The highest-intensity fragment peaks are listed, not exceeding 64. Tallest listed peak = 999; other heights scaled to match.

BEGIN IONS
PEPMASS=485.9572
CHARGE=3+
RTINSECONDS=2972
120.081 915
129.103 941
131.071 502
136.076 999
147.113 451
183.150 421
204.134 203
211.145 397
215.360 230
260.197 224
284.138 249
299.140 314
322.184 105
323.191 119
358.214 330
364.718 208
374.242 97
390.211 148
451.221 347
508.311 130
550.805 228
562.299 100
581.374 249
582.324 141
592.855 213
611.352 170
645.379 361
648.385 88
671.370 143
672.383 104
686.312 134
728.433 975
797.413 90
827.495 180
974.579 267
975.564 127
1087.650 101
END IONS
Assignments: 147.11 -> y1 +K; 260.20 -> y2 +I; 374.24 -> y3 +N; 364.72 -> y6^2 +PEK; 827.50 -> y7 +V; 1087.65 -> y9 +LF; 592.86 -> y10^2 +P; 728.43 -> b7; 129.10 -> y1-H2O; 611.35 -> b6-H2O; 358.21 -> int(PLF); 582.32 -> int(PEKNI); 120.08 -> F immonium
Proposed peptides:
* IGTPLFVPEKNIK	very strong, 99%
Modifications: none; Molecular formula: C69H114N16O18; Matched intensity: 45%; Backbone bonds with an ion: 7 of 12; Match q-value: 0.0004; Taxon: Plasmodium falciparum; Measured neutral mass: 1454.850 Da; Order not fixed by the main ion series: I1-T3, L5-F6, P8-K10

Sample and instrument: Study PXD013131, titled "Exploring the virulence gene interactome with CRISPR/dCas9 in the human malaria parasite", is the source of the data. The sample was taken from Plasmodium falciparum 3D7. The study identifies proteins associated with var virulence gene regulatory elements in Plasmodium falciparum by targeting a tagged, catalytically inactive Cas9 to var promoters or introns, cross-linking, and immunoprecipitating chromatin for label-free proteomics. A non-targeted dCas9 strain served as background control, with replicate immunoprecipitations per strain. The peptides come from proteins digested with trypsin. Fragmentation: HCD; instrument: Q Exactive HF-X.